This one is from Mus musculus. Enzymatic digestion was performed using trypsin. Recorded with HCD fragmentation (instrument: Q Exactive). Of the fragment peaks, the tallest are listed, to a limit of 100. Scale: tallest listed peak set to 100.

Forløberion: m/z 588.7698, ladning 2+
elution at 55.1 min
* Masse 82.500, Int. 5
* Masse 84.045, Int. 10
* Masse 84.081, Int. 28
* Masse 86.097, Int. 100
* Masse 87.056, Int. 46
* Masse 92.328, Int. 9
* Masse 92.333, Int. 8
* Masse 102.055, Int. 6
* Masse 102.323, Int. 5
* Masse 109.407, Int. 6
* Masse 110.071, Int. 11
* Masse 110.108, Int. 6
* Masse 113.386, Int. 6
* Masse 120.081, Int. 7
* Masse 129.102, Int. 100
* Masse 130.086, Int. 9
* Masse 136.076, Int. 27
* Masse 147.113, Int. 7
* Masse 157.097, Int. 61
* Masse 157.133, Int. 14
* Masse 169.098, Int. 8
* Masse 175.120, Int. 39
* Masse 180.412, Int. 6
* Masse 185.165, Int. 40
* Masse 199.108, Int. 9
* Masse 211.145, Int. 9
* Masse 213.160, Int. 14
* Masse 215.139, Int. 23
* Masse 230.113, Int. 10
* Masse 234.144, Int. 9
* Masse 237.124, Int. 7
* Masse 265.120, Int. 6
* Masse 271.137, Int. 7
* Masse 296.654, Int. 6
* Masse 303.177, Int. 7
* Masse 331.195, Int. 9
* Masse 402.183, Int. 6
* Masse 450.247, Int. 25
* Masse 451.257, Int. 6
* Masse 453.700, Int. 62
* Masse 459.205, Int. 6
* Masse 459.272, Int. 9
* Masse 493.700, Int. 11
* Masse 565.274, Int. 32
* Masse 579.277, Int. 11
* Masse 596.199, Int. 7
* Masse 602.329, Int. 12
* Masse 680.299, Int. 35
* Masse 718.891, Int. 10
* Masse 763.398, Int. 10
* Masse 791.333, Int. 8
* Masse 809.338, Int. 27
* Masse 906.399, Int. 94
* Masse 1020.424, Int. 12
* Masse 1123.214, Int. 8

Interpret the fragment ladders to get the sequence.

The precursor at m/z 588.7698 with charge 2+ has a neutral mass of 1175.525 Da.

Beginning at water plus a proton (19.018), read the y ions from the C-terminus:
y1 175.120: +156.102 = R
y2 303.177: +128.057 = Q
y3 450.247: +147.070 = F
y4 565.274: +115.027 = D
y5 680.299: +115.025 = D
y6 809.338: +129.039 = E
y7 906.399: +97.061 = P
y8 1020.424: +114.025 = N
Difference between MH+ and the last y ion: 156.11 = possibly R, or G + V (order not shown)

The b series goes from the N-terminus, and its starting value is a proton (1.007):
b 157.097: +156.090 = possibly R, or G + V (order not shown)
b 271.137: +114.040 = N

The steps fix [156.090]NPEDDFQR, where a mass stands for residues that they leave open.

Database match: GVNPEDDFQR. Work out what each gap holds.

156.090 = GV (calculated 156.090)
The whole peptide comes to 1175.521 Da, against 1175.525 measured.

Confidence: 0.99
Identified fragments:
m/z 84.045: imm(E-H2O)
m/z 87.056: imm(N)
m/z 102.055: imm(E)
m/z 120.081: imm(F)
m/z 129.102: a2
m/z 157.097: b2
m/z 175.120: y1
m/z 271.137: b3
m/z 303.177: y2
m/z 450.247: y3
m/z 453.700: y7^2+
m/z 565.274: y4
m/z 680.299: y5
m/z 791.333: y6-H2O
m/z 809.338: y6
m/z 906.399: y7
m/z 1020.424: y8